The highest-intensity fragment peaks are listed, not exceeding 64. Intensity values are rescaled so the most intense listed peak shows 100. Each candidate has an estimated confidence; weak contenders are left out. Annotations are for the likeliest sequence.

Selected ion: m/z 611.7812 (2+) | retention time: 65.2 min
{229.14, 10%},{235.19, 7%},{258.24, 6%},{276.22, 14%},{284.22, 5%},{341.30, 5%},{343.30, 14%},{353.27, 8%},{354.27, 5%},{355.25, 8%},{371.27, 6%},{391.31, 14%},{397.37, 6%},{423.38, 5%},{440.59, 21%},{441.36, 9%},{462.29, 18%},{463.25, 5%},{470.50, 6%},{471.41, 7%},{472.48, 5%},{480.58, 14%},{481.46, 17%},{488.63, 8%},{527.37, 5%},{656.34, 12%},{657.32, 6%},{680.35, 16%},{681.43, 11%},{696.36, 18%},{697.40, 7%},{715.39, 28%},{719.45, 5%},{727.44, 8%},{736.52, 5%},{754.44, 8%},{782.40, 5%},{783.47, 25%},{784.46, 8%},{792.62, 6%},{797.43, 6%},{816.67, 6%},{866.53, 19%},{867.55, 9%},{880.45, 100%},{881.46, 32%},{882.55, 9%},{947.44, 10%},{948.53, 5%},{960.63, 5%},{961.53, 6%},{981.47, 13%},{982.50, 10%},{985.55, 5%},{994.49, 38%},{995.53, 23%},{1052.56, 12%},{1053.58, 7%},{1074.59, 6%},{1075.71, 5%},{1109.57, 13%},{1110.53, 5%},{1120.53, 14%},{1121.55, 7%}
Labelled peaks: {"880.45": "y8", "994.49": "y9", "881.46": "y8 M+1", "783.47": "y7", "995.53": "y9 M+1", "696.36": "y6", "462.29": "y4", "343.30": "b3", "276.22": "y2", "391.31": "y3", "1109.57": "y10", "229.14": "b2", "947.44": "b9", "784.46": "y7 M+1", "697.40": "y6 M+1", "258.24": "y2-H2O", "423.38": "b4-NH3", "1110.53": "y10 M+1", "948.53": "b9 M+1", "463.25": "y4 M+1", "527.37": "b5"}
Likeliest peptide: IDNPSSFADEK
Reliability: near certain
Modifications: none | Formula: C52H79N13O21 | Theoretical neutral mass: 1221.5513 Da | Precursor mass error: -2.9 ppm | Explained intensity: 49% | Protein: Peptidase M16 (B9G79_13245, A0A1Z3NAK2) | Protein positions: 178-188 | Taxon: Bdellovibrio bacteriovorus | Observed mass: 1221.548 Da | Stretches of unproven order: S6-F7, E10-K11

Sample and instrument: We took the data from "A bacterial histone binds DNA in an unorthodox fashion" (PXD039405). Recorded for this sample: organism: Bdellovibrio bacteriovorus; material: cells; extract: sucrose gradient top fraction (soluble cytosolic proteins); method: LTQ Orbitrap Velos, CID, 120 min stepped gradient. The sample was digested using trypsin. Fragmentation was done with CID. Low-resolution MS/MS; allow 0.5 m/z on fragment masses.